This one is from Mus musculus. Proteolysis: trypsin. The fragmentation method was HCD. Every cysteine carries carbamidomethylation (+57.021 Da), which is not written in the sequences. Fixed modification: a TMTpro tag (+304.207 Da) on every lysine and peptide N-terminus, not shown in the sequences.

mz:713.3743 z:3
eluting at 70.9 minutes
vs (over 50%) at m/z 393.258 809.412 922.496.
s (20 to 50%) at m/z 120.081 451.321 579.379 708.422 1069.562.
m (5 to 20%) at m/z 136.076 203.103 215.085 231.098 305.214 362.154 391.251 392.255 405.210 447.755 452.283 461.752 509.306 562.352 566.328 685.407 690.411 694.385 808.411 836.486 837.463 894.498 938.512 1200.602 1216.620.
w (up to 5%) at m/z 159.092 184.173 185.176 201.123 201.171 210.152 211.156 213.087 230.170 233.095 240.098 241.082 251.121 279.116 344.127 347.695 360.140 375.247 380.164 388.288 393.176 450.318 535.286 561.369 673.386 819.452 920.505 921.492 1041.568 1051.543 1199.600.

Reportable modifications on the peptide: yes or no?
None to report.

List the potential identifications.
FGGQDIFMTEEQK [0.99]

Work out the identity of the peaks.
120.081 (imm F); 203.103 (internal TE-CO); 213.087 (internal TE-H2O); 215.085 (internal MT-H2O); 231.098 (internal TE); 233.095 (internal MT); 251.121 (internal FM-CO); 279.116 (internal FM); 305.214 (cleaved tag); 360.140 (internal TEE); 362.154 (internal FMT-H2O); 380.164 (internal FMT); 451.321 (y(1)); 452.283 (b(1)); 509.306 (b(2)); 561.369 (y(2)-H2O); 562.352 (y(2)-NH3); 566.328 (b(3)); 579.379 (y(2)); 690.411 (y(3)-H2O); 694.385 (b(4)); 708.422 (y(3)); 809.412 (b(5)); 819.452 (y(4)-H2O); 837.463 (y(4)); 894.498 (a(6)); 920.505 (y(5)-H2O); 921.492 (y(5)-NH3); 922.496 (b(6)); 938.512 (y(5)); 1041.568 (a(7)); 1069.562 (b(7)); 1199.600 (y(7)-NH3); 1200.602 (b(8)); 1216.620 (y(7))

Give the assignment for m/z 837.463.
The ion y(4) gives the peak at m/z 837.463; it corresponds to the last 4 residues (EEQK), charge 1+.

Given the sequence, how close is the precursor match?
Using the theoretical m/z of 713.3743, one obtains an error of 0.0 ppm.